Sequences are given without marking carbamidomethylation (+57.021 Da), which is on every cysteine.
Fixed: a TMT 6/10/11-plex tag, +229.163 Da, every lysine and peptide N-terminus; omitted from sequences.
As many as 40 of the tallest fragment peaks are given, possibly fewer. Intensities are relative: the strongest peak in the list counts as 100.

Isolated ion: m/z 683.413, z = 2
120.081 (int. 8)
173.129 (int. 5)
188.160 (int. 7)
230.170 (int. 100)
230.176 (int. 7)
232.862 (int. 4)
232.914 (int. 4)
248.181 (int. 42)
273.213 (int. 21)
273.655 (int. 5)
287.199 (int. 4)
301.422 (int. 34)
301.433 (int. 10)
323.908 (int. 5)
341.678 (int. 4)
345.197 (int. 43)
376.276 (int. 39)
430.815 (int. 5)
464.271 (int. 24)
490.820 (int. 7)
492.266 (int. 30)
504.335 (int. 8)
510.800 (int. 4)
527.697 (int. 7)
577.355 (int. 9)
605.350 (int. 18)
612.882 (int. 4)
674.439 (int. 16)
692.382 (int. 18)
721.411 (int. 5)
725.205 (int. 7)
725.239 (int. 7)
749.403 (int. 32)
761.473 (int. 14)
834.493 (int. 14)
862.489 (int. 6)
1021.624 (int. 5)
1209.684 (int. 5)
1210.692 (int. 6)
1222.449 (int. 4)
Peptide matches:
1. DFLSGIQK, probability 0.99
Mods: only the fixed ones; Chemical formula: C57[13C]8H106N12[15N]2O17; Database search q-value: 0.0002; Organism: Mus musculus; Precursor neutral mass: 1364.811 Da; Residues the ladder does not order: none
Labelled peaks:
* 120.081 = imm(F)
* 230.170 = tag ion
* 345.197 = b1
* 376.276 = y1
* 464.271 = a2
* 492.266 = b2
* 504.335 = y2
* 577.355 = a3
* 605.350 = b3
* 674.439 = y4
* 692.382 = b4
* 721.411 = a5
* 749.403 = b5
* 761.473 = y5
* 834.493 = a6
* 862.489 = b6
* 1021.624 = y7

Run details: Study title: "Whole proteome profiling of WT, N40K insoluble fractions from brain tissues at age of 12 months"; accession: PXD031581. The material is from Mus musculus. The sample: run type: fraction series; material: hippocampus; time: 12 months of age; extract: RIPA-insoluble fraction (8 M urea, 2% SDS); tmt mix: wild type and N40K transgenic; fraction: 25. Cleavage enzyme: trypsin. Spectra from Q Exactive HF, fragmentation method HCD.